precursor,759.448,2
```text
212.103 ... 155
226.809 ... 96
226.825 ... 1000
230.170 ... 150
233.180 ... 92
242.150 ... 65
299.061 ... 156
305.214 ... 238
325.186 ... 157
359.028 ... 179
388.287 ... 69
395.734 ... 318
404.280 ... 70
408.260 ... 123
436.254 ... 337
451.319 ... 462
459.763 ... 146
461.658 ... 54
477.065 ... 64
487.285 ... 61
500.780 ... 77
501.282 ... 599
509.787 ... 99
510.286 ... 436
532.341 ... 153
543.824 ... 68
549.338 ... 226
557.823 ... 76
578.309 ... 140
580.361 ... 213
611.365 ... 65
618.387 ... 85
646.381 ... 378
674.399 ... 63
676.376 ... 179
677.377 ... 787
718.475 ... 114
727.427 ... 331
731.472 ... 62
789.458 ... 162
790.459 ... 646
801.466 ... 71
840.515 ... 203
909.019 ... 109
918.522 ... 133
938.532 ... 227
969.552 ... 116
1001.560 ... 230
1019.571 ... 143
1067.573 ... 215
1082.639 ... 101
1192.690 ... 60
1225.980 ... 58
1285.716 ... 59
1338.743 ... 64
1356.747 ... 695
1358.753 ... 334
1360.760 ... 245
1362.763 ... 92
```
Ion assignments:
m/z 451.32: y1 +K(tmtpro)
m/z 580.36: y2 +E
m/z 727.43: y3 +F
m/z 840.52: y4 +I
m/z 969.55: y5 +E
m/z 1082.64: y6 +I
m/z 436.25: b1 +(tmtpro)-M
m/z 549.34: b2 +I
m/z 938.53: b5 +EIF
m/z 1067.57: b6 +E
m/z 408.26: a1
m/z 305.21: intact tag
Putative peptide: (tmtpro)-MIEIFEK(tmtpro) - 65%; (tmtpro)-MIELFEK(tmtpro) - 35%

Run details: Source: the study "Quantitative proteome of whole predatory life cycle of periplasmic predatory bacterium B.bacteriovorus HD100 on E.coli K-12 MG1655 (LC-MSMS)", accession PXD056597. The sample analysed here came from Bdellovibrio bacteriovorus HD100. Sample details: strain: HD100 and K-12 MG1655; material: cell pellet; genotype: wild type; medium: Ca/HEPES buffer. The proteins had been digested by trypsin. Instrument | Orbitrap Fusion Lumos.